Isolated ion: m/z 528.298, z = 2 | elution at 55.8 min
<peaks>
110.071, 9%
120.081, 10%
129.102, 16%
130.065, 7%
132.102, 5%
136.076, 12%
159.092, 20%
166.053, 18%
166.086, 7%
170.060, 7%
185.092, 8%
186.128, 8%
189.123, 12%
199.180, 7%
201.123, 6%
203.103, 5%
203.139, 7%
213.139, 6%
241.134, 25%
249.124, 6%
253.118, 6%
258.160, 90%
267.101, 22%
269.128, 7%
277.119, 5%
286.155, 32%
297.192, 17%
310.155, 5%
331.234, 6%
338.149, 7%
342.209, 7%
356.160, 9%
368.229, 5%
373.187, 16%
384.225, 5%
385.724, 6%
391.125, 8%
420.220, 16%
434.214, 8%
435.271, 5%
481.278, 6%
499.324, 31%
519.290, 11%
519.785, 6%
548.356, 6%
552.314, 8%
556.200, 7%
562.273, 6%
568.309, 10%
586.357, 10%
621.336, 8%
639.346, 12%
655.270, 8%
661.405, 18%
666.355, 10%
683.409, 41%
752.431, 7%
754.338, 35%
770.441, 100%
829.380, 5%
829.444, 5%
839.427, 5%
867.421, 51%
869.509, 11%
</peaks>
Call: WVSPSPAKAL (confident)
Molecular formula: C50H78N12O13
Calculated monoisotopic mass: 1054.5811 Da
Intensity explained: 51%
Source protein: Retinol dehydrogenase 16 (RDH16, O75452)
Taxon: Homo sapiens
What each peak is: 770.441 y8; 258.160 a2; 683.409 y7; 286.155 b2; 499.324 y5; 159.092 W immonium; 297.192 int PAK; 373.187 b3; 869.509 y9; 519.290 p-H2O++; 586.357 y6; 185.092 int SP; 552.314 int PSPAKA; 342.209 y7++; 203.139 y2; 752.431 y8-H2O; 481.278 int PSPAK; 331.234 y3; 385.724 y8++; 519.785 p-NH3++; 384.225 int SPAK; 132.102 y1; 368.229 int PAKA

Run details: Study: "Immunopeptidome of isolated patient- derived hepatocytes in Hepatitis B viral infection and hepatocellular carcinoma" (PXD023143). The sample derives from Homo sapiens. Peptides analyzed as is, no protease digest. The mass spectrometer used was Orbitrap Fusion Lumos, with HCD as the fragmentation method.